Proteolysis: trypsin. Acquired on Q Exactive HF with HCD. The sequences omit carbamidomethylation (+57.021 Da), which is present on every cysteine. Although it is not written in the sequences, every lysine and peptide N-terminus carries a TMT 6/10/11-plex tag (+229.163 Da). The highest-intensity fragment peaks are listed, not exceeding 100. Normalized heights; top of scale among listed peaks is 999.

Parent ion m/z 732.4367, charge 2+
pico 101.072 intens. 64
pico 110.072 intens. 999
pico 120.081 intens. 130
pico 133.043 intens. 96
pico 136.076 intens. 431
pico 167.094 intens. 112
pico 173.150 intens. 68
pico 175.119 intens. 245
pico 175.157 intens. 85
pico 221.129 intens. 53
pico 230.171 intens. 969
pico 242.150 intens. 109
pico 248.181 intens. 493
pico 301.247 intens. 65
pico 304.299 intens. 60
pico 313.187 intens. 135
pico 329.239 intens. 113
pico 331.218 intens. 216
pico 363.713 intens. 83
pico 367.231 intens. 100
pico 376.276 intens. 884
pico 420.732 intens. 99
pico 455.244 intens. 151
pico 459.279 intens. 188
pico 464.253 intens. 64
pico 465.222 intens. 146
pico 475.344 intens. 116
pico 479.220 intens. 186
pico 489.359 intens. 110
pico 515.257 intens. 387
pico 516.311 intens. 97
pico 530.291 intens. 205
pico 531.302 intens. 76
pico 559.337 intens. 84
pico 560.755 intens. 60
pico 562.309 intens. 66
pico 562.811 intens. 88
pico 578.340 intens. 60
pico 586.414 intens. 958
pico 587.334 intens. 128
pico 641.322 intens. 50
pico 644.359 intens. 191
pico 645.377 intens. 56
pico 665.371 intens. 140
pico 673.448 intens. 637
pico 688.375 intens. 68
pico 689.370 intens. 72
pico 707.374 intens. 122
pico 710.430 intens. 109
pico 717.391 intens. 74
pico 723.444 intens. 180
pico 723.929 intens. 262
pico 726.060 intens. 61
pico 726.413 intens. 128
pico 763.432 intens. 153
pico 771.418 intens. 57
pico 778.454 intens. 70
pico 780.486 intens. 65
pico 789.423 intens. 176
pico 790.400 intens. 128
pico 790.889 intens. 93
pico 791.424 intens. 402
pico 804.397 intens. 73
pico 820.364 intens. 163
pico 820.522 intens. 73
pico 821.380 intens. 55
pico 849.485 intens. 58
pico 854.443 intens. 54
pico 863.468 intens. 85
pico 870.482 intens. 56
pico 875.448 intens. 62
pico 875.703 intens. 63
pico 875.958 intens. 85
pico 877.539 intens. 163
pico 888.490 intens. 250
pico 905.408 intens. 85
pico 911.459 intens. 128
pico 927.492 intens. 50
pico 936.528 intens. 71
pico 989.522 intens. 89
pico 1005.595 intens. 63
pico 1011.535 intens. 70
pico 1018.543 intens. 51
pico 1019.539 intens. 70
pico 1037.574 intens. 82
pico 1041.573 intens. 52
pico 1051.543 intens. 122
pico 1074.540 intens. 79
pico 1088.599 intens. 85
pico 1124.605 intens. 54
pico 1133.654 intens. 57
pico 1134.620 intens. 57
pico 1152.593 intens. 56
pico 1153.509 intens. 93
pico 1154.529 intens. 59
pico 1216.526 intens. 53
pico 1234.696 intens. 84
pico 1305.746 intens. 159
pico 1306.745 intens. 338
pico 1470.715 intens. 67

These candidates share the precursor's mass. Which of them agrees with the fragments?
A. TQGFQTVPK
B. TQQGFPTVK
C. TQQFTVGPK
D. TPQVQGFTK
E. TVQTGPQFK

B, TQQGFPTVK.

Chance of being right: 0.99
Identified fragments: y1 = 376.276 | y2 = 475.344 | y4 = 673.448 | y5 = 820.522 | y6 = 877.539 | y7 = 1005.595 | y8 = 1133.654 | b1 = 331.218 | b2 = 459.279 | b3 = 587.334 | b4 = 644.359 | b5 = 791.424 | b6 = 888.490 | b7 = 989.522 | b8 = 1088.599 | b6-H2O = 870.482 | a3 = 559.337 | a5 = 763.432 | p-NH3^2 = 723.929 | imm(Q) = 101.072 | imm(F) = 120.081 | tag ion = 230.171